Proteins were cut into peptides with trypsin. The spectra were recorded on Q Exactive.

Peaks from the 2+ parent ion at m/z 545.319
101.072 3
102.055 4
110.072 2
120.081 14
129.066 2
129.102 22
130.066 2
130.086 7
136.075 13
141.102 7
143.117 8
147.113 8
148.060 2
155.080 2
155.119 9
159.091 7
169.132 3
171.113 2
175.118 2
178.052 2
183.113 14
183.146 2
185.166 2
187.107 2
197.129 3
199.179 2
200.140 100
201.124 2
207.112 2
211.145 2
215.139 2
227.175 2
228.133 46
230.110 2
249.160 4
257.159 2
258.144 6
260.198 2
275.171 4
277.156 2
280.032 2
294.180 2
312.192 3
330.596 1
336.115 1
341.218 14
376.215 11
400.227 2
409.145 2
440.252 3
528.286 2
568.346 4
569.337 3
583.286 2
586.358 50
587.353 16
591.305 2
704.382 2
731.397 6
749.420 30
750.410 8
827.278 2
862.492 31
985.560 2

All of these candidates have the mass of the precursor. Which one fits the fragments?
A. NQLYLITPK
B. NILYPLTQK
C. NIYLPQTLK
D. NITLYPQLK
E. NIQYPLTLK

B, which is NILYPLTQK. Matched b and y ions: 1 for A, 8 for B, 5 for C, 4 for D and 4 for E.

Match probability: 99%
Identified fragments: 101.072 = Q immonium; 129.102 = y1-H2O; 130.086 = y1-NH3; 136.075 = Y immonium; 147.113 = y1; 197.129 = int(LT-H2O); 199.179 = int(IL-CO); 200.140 = a2; 211.145 = int(PL); 215.139 = int(LT); 227.175 = int(IL); 228.133 = b2; 249.160 = int(LY-CO); 257.159 = y2-H2O; 258.144 = y2-NH3; 275.171 = y2; 277.156 = int(LY); 294.180 = int(PLT-H2O); 312.192 = int(PLT); 341.218 = b3; 376.215 = y3; 440.252 = int(PLTQ); 568.346 = y5-H2O; 569.337 = y5-NH3; 586.358 = y5; 731.397 = y6-H2O; 749.420 = y6; 862.492 = y7